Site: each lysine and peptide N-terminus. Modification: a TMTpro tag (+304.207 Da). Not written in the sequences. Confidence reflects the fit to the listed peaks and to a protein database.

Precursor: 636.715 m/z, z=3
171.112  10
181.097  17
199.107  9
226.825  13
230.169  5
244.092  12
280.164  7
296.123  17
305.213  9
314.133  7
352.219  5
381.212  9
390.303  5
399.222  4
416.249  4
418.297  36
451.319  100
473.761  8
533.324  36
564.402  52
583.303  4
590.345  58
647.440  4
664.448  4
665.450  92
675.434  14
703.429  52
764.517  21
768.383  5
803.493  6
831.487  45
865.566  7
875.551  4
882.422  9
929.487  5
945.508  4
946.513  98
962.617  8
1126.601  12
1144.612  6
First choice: IN[Deamidated]GLQDPTVTLK
Confidence: confident, 99%
Other contenders: none
Formula: C73[13C]14H148N16[15N]4O26 | Intensity explained: 90% | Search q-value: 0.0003 | Protein: Uncharacterized protein (Bd0674, Q6MQ13) | Residues: 96-107 | Order taken from the database: none
Fragment annotation: internal GL (171.112) | internal PT-H2O (181.097) | internal PT (199.107) | internal QD (244.092) | internal DPT-H2O (296.123) | tag ion (305.213) | internal DPT (314.133) | a1+ (390.303) | internal PTVT (399.222) | b1+ (418.297) | y1+ (451.319) | b2+ (533.324) | y2+ (564.402) | b3+ (590.345) | y3-H2O+ (647.440) | y3+ (665.450) | a4+ (675.434) | b4+ (703.429) | y4+ (764.517) | a5+ (803.493) | b5+ (831.487) | y5+ (865.566) | b6-NH3+ (929.487) | b6+ (946.513) | y6+ (962.617) | b8-H2O+ (1126.601) | b8+ (1144.612)

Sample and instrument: The peptides result from digestion with trypsin. The data come from Orbitrap Fusion Lumos.